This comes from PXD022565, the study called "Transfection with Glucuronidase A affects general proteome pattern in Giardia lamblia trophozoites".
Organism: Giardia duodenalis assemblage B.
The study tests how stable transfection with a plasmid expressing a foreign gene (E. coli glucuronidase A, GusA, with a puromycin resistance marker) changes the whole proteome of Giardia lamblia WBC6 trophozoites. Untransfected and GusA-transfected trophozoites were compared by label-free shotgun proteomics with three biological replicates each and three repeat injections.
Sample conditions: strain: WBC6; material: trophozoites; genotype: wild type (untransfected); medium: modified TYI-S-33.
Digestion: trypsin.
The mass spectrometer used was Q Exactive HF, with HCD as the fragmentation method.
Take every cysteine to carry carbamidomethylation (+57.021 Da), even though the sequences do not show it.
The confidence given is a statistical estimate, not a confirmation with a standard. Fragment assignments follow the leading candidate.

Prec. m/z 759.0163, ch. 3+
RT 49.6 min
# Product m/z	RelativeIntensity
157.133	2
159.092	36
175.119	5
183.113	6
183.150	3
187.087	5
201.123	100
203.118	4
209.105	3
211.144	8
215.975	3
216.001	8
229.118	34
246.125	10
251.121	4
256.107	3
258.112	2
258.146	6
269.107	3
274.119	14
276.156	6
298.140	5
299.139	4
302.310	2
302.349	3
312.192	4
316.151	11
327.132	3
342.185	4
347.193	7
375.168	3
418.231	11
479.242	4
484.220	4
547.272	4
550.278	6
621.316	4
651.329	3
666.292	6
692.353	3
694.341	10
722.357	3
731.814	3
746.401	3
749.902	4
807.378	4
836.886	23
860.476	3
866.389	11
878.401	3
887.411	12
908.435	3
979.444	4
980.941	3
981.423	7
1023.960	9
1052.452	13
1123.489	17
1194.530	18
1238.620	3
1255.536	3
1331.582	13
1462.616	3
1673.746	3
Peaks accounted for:
- 276.16: y2 +EK
- 347.19: y3 +A
- 418.23: y4 +A
- 547.27: y5 +E
- 694.34: y6 +F
- 866.39: y8 +GD
- 981.42: y9 +D
- 1052.45: y10 +A
- 1123.49: y11 +A
- 1194.53: y12 +A
- 1331.58: y13 +H
- 666.29: y13²⁺
- 1462.62: y14 +M
- 731.81: y14²⁺
- 836.89: y16²⁺ +PL
- 887.41: y17²⁺ +T
- 1023.96: y19²⁺ +SW
- 229.12: b2 +DL
- 316.15: b3 +S
- 258.15: y2-H2O
- 878.40: y17-H2O²⁺
- 298.14: b3-H2O
- 484.22: b4-H2O
- 201.12: a2
- 183.15: int(PL-CO)
- 209.11: int(HA)
- 211.14: int(PL)
- 246.13: int(SW-CO)
- 256.11: int(SW-H2O)
- 269.11: int(MH)
- 274.12: int(SW)
- 312.19: int(TPL)
- 342.19: int(PLM)
- 375.17: int(SWT)
- 479.24: int(PLMH)
- 550.28: int(PLMHA)
- 621.32: int(PLMHAA)
- 159.09: imm W
Possible sequences:
  DLSWTPLMHAAADGDFEAAEK [0.99]
Formula: C100H147N25O34S; Theoretical neutral mass: 2274.0263 Da; Precursor mass error: +0.3 ppm; Bond coverage: 16 of 20; Measured neutral mass: 2274.027 Da